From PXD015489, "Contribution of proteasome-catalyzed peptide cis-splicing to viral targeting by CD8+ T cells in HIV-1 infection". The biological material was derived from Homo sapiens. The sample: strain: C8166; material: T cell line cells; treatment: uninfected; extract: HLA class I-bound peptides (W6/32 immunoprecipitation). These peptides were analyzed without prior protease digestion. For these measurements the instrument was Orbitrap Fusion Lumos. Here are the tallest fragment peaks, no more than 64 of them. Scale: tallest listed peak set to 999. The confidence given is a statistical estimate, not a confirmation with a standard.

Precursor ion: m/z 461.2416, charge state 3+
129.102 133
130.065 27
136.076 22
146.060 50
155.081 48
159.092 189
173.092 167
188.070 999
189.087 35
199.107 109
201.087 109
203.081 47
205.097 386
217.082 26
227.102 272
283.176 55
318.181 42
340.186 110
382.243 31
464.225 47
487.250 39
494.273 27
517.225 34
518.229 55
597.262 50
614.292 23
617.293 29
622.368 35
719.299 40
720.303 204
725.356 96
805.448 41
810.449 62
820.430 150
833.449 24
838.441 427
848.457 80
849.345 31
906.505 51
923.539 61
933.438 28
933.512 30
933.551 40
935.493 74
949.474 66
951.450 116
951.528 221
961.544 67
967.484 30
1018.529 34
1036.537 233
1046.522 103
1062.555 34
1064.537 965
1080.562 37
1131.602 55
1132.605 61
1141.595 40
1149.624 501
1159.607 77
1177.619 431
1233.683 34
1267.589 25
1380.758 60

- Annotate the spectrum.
  y1 +W (205.097), y2 +I (318.181), b2 +SE (217.082), b3++ +K (173.092), b5 +HD (597.262), b6 +K (725.356), b7 +I (838.441), b8 +P (935.493), b9 +E (1064.537), b10 +I (1177.619), b4-H2O (464.225), b7-H2O (820.430), b9-H2O (1046.522), b10-H2O (1159.607), a2 (189.087), a7 (810.449), a9 (1036.537), a10 (1149.624), PE-CO internal (199.107), PE internal (227.102), IPE internal (340.186), HDKI internal (494.273), imm. W (159.092)

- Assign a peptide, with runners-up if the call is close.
  SEKHDKIPEIW
Confidence: very strong

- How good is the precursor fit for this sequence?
  theoretical_mz=461.2419; error=-0.6 ppm.

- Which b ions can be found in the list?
  b2, b3, b5, b6, b7, b8, b9 and b10.